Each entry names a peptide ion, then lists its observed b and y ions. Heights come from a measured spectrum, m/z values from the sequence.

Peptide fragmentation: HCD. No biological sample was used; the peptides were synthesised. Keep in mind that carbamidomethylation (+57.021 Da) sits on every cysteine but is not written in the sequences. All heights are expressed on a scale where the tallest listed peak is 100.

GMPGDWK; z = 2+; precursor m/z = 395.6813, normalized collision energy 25
Mz=147.113; i=8; assignment=y1
Mz=189.069; i=10; assignment=b2
Mz=301.650; i=100; assignment=y5(2+)
Mz=333.192; i=25; assignment=y2
Mz=448.219; i=2; assignment=y3
Mz=505.241; i=9; assignment=y4
Mz=602.293; i=70; assignment=y5

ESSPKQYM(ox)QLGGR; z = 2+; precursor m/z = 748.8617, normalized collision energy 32
Mz=175.119; i=4; assignment=y1
Mz=217.082; i=2; assignment=b2
Mz=232.140; i=3; assignment=y2
Mz=289.162; i=19; assignment=y3
Mz=304.114; i=2; assignment=b3
Mz=402.246; i=10; assignment=y4
Mz=529.262; i=2; assignment=b5
Mz=530.305; i=11; assignment=y5
Mz=548.782; i=10; assignment=y9(2+)
Mz=597.308; i=100; assignment=y10(2+)
Mz=640.824; i=30; assignment=y11(2+)
Mz=657.320; i=8; assignment=b6
Mz=677.340; i=12; assignment=y6
Mz=684.340; i=14; assignment=y12(2+)
Mz=820.384; i=3; assignment=b7
Mz=840.403; i=31; assignment=y7
Mz=967.419; i=1; assignment=b8
Mz=968.462; i=33; assignment=y8
Mz=1096.557; i=7; assignment=y9
Mz=1193.609; i=12; assignment=y10
Mz=1280.642; i=1; assignment=y11

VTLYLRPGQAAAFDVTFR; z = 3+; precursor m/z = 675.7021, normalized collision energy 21
Mz=175.119; i=1; assignment=y1
Mz=201.123; i=38; assignment=b2
Mz=314.207; i=5; assignment=b3
Mz=322.187; i=2; assignment=y2
Mz=373.732; i=2; assignment=b6(2+)
Mz=392.703; i=4; assignment=y6(2+)
Mz=423.235; i=5; assignment=y3
Mz=428.222; i=2; assignment=y7(2+)
Mz=463.740; i=1; assignment=y8(2+)
Mz=477.271; i=6; assignment=b4
Mz=499.259; i=1; assignment=y9(2+)
Mz=514.798; i=5; assignment=b9(2+)
Mz=522.303; i=8; assignment=y4
Mz=550.317; i=11; assignment=b10(2+)
Mz=563.288; i=1; assignment=y10(2+)
Mz=585.835; i=16; assignment=b11(2+)
Mz=590.355; i=3; assignment=b5
Mz=621.354; i=14; assignment=b12(2+)
Mz=637.330; i=15; assignment=y5
Mz=640.325; i=13; assignment=y12(2+)
Mz=694.888; i=3; assignment=b13(2+)
Mz=718.376; i=18; assignment=y13(2+)
Mz=746.456; i=10; assignment=b6
Mz=752.401; i=3; assignment=b14(2+)
Mz=774.918; i=42; assignment=y14(2+)
Mz=784.399; i=20; assignment=y6
Mz=801.936; i=1; assignment=b15(2+)
Mz=852.459; i=1; assignment=b16(2+)
Mz=855.436; i=17; assignment=y7
Mz=856.449; i=78; assignment=y15(2+)
Mz=912.991; i=100; assignment=y16(2+)
Mz=926.473; i=7; assignment=y8
Mz=963.515; i=18; assignment=y17(2+)
Mz=997.510; i=3; assignment=y9
Mz=1028.589; i=1; assignment=b9
Mz=1099.626; i=1; assignment=b10
Mz=1170.663; i=1; assignment=b11
Mz=1241.700; i=2; assignment=b12
Mz=1279.643; i=1; assignment=y12